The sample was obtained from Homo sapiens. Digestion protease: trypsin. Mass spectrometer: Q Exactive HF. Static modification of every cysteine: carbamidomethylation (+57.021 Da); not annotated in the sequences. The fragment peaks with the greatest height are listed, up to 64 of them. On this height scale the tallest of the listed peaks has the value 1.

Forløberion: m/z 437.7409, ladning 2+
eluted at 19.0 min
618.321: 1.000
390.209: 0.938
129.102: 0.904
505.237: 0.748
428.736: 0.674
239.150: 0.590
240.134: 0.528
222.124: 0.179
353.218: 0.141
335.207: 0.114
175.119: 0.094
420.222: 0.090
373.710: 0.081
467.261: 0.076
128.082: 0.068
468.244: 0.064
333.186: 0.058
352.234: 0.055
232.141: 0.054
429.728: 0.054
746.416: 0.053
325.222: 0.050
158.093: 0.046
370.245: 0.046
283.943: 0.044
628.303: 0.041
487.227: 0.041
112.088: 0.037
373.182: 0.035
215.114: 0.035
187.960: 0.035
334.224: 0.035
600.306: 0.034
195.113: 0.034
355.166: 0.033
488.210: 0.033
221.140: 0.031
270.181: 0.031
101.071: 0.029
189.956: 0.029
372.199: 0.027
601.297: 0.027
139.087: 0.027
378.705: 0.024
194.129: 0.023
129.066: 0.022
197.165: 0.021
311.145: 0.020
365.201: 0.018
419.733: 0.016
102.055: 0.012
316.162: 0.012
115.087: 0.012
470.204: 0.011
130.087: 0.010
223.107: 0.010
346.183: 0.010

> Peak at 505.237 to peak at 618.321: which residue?
Here the gap is 113.084, a match for leucine or isoleucine (L/I) with its residue mass of 113.084.

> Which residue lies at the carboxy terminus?
Residue: arginine (R).

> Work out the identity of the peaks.
101.07	a1
112.09	immonium R-17
158.09	y1-17
175.12	y1
215.11	y2-17
232.14	y2
239.15	b2-18
240.13	b2-17
316.16	y3-17
333.19	y3
352.23	b3-18
353.22	b3-17
365.20	y7-17^2
370.25	b3
372.20	y4-18
373.18	y4-17
373.71	y7^2
390.21	y4
428.74	p-18^2
467.26	b4-18
468.24	b4-17
487.23	y5-18
488.21	y5-17
505.24	y5
600.31	y6-18
601.30	y6-17
618.32	y6
746.42	y7

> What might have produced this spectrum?
QKIDGTGR
Confidence in the match: 99%

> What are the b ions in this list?
b3.

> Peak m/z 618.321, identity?
mz=618.321; ion=y6; description=the last 6 residues (IDGTGR), charge 1+

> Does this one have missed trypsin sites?
1 altogether: after K2.